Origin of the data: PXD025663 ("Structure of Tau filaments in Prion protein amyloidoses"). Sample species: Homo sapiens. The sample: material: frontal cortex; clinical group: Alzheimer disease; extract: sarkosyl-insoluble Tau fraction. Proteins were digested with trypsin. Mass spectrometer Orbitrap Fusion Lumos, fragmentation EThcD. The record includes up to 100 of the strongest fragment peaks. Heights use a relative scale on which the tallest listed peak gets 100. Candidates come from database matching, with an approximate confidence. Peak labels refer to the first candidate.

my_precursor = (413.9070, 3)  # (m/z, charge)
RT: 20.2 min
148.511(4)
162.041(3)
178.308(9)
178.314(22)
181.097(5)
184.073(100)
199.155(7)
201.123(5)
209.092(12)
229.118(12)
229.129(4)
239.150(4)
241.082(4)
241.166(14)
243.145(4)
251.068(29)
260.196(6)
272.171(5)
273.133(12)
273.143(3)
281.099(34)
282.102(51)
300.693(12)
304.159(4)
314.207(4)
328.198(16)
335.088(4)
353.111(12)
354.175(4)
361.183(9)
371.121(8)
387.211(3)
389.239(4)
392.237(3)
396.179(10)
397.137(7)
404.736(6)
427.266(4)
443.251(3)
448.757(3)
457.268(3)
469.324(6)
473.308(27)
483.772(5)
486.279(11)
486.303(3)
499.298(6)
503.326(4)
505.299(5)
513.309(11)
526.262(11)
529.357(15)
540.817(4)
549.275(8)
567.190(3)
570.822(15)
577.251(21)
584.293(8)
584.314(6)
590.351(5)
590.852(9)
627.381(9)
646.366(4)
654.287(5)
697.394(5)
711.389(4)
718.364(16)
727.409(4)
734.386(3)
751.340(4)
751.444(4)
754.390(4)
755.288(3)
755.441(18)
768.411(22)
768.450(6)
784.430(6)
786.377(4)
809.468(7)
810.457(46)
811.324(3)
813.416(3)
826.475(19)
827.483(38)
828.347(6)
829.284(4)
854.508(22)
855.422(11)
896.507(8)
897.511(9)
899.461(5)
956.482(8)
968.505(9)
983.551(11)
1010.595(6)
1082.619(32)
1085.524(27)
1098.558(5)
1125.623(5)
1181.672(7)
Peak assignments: 727.409 (y6), 784.430 (y7), 570.822 (y10^2+), 387.211 (z3), 486.279 (z4), 711.389 (z6), 768.411 (z7), 896.507 (z8), 448.757 (z8^2+), 505.299 (z9^2+), 473.308 (c4), 627.381 (c6), 755.441 (c7), 854.508 (c8), 983.551 (c9), 1082.619 (c10), 897.511 (z8+H), 1010.595 (z9+H), 1125.623 (z10+H)
Likeliest peptide: VDLKGPQVEVR
Chance of being right: 99%
Mods: none
Chemical formula: C54H94N16O17
Monoisotopic mass: 1238.6983 Da
Error: +0.7 ppm
Intensity explained: 21%
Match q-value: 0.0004
Organism: Homo sapiens
Precursor neutral mass: 1238.699 Da
Residues whose order the peaks leave open: none